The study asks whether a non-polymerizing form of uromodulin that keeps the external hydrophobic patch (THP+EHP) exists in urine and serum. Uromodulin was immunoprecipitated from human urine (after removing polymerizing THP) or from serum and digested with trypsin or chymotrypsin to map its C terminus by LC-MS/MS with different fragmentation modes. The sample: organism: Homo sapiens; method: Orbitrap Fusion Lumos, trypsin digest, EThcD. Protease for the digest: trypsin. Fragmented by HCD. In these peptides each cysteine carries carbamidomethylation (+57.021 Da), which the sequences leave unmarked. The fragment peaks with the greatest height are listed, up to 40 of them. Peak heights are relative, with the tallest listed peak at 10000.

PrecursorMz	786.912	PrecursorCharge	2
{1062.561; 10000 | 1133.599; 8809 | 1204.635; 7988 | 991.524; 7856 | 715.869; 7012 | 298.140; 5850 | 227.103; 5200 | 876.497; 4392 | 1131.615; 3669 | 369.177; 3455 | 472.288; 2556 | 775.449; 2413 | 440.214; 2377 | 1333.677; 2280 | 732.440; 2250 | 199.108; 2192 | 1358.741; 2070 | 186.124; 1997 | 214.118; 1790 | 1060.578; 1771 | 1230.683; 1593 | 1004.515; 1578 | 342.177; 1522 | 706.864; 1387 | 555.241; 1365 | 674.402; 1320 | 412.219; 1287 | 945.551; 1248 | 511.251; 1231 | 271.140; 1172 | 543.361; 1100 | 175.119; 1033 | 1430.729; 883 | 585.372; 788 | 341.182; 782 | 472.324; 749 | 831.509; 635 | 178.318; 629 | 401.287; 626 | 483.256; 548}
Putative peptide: AAPEAAADTTMAALLR
ID confidence: probable, 90%
Share of listed intensity explained: 78% | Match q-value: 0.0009 | Observed mass: 1571.809 Da
Ions assigned:
{1062.561; 10000 [y10] | 1133.599; 8809 [y11] | 1204.635; 7988 [y12] | 991.524; 7856 [y9] | 715.869; 7012 [y14^2+] | 298.140; 5850 [internal-APE] | 227.103; 5200 [internal-PE] | 876.497; 4392 [y8] | 1131.615; 3669 [n/a] | 369.177; 3455 [b4] | 472.288; 2556 [n/a] | 775.449; 2413 [y7] | 440.214; 2377 [b5] | 1333.677; 2280 [y13] | 732.440; 2250 [n/a] | 199.108; 2192 [internal-PE-CO] | 1358.741; 2070 [n/a] | 186.124; 1997 [n/a] | 214.118; 1790 [internal-AAA] | 1060.578; 1771 [n/a] | 1230.683; 1593 [n/a] | 1004.515; 1578 [n/a] | 342.177; 1522 [n/a] | 706.864; 1387 [y14-H2O^2+] | 555.241; 1365 [internal-PEAAAD] | 674.402; 1320 [y6] | 412.219; 1287 [a5] | 945.551; 1248 [n/a] | 511.251; 1231 [b6] | 271.140; 1172 [n/a] | 543.361; 1100 [y5] | 175.119; 1033 [y1] | 1430.729; 883 [y14] | 585.372; 788 [n/a] | 341.182; 782 [a4] | 472.324; 749 [y4] | 831.509; 635 [n/a] | 178.318; 629 [n/a] | 401.287; 626 [y3] | 483.256; 548 [a6]}